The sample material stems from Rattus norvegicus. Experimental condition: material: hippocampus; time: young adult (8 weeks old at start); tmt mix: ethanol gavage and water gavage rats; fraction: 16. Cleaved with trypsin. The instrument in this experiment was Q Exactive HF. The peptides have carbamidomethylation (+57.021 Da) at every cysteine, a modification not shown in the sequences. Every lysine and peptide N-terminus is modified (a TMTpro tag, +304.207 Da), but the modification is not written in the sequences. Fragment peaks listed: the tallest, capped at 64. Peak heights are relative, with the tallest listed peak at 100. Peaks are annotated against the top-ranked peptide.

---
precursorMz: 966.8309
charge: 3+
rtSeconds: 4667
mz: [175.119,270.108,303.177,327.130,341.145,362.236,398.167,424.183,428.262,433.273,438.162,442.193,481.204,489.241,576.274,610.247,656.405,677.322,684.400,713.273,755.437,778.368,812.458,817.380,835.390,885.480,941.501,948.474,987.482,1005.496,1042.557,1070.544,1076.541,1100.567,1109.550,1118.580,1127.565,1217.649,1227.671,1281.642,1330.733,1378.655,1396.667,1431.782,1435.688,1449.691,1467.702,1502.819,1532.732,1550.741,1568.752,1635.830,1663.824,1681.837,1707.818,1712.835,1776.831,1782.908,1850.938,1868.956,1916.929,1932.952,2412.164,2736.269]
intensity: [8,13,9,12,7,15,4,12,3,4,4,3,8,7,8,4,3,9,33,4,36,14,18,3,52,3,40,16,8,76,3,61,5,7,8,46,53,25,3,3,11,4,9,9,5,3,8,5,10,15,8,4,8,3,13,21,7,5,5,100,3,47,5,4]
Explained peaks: y1+ (175.119) | y2+ (303.177) | y4+ (489.241) | y5+ (576.274) | y6+ (677.322) | y7+ (778.368) | y8+ (835.390) | y9+ (948.474) | y10+ (1005.496) | y11+ (1118.580) | y12+ (1217.649) | y13+ (1330.733) | y14+ (1431.782) | y15+ (1502.819) | b1+ (362.236) | b4+ (684.400) | b5+ (755.437) | b6+ (812.458) | b7+ (941.501) | b8+ (1070.544) | b9+ (1127.565) | b11+ (1281.642) | b12+ (1396.667) | b13+ (1467.702) | b14+ (1568.752) | b15+ (1681.837) | y8-H2O+ (817.380) | y10-H2O+ (987.482) | y11-H2O+ (1100.567) | b9-H2O+ (1109.550) | b12-H2O+ (1378.655) | b13-H2O+ (1449.691) | b14-H2O+ (1550.741) | b15-H2O+ (1663.824) | a4+ (656.405) | int(PGD) (270.108) | int(GPGD) (327.130) | int(EGPG) (341.145) | int(PGDAT) (442.193)
Match: GPPQAGEEGPGDATLVLGLGTTSGEQR
Confidence: 0.99
Formula: C116[13C]7H201N33[15N]2O45
Calculated monoisotopic mass: 2897.4691 Da
Precursor mass error: +0.6 ppm
Matched intensity: 70%
Bond coverage: 22 of 26